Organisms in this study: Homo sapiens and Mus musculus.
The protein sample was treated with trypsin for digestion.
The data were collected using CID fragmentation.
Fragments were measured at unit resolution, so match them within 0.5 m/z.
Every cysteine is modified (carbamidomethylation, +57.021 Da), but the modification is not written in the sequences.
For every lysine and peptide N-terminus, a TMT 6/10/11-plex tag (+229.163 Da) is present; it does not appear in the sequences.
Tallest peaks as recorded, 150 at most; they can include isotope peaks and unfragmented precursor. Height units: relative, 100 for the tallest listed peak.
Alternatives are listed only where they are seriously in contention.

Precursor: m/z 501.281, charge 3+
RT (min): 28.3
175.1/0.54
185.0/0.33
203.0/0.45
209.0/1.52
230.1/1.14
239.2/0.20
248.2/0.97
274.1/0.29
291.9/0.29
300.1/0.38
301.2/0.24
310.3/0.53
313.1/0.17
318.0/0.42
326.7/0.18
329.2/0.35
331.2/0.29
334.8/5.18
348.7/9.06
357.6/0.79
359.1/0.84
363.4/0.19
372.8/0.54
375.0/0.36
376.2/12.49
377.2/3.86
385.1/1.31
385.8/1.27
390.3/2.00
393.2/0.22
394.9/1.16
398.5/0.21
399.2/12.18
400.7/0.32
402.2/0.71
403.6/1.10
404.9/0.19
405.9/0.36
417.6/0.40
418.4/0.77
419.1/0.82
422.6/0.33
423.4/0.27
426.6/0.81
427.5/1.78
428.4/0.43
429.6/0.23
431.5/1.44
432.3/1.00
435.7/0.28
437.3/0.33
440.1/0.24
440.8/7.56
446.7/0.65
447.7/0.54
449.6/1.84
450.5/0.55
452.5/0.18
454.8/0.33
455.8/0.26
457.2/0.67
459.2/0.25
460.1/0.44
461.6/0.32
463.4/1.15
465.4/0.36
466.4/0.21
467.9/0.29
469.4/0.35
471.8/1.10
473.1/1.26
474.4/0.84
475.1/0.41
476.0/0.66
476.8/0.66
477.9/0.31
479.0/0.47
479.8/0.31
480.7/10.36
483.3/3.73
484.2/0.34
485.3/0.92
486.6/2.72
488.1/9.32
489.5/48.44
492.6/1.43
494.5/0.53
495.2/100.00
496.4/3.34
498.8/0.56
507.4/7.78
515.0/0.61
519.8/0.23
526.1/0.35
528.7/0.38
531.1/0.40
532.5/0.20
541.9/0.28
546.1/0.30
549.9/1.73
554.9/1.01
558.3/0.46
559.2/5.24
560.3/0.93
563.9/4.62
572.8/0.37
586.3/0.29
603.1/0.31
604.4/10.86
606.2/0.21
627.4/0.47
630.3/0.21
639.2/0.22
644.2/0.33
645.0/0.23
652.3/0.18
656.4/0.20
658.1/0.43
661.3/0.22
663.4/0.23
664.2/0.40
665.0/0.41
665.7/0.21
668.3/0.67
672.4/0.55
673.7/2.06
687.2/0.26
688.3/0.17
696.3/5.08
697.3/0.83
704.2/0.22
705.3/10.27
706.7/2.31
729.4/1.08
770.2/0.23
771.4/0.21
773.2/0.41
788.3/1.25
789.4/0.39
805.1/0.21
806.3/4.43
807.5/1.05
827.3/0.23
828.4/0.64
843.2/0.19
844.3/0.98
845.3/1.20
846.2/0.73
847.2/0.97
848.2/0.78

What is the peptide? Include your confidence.
1. EEAHTTDLK | 0.99

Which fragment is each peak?
b4(2+) = 348.7; y1 = 376.2; y1 isotope = 377.2; b5(2+) = 399.2; b6-H2O(2+) = 440.8; b2 = 488.1; y2 = 489.5; p-H2O(3+) = 495.2; b7(2+) = 507.4; b3 = 559.2; b3 isotope = 560.3; y3 = 604.4; b4 = 696.3; b4 isotope = 697.3; y4 = 705.3; y5 = 806.3; y5 isotope = 807.5

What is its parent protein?
Cortactin-binding protein 2 (CTTNBP2, Q8WZ74, Homo sapiens), residues 248 to 256; the same sequence is also encoded elsewhere (other genes: 1).

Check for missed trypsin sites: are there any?
No missed cleavages.